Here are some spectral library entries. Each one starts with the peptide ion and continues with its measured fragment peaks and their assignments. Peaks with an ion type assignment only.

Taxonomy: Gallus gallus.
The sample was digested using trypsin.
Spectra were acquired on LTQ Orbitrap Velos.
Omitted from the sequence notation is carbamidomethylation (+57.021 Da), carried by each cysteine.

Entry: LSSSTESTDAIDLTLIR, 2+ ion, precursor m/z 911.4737
#1 m/z 102.055 i 26 ion imm. E
#2 m/z 173.129 i 24 ion a2
#3 m/z 175.119 i 47 ion y1
#4 m/z 201.123 i 30 ion b2
#5 m/z 270.146 i 25 ion b3-18
#6 m/z 730.447 i 45 ion y6
#7 m/z 843.541 i 21 ion y7
#8 m/z 914.571 i 32 ion y8
#9 m/z 1029.603 i 30 ion y9
#10 m/z 1130.646 i 46 ion y10
#11 m/z 1217.681 i 100 ion y11
#12 m/z 1346.718 i 56 ion y12
Probability: 99%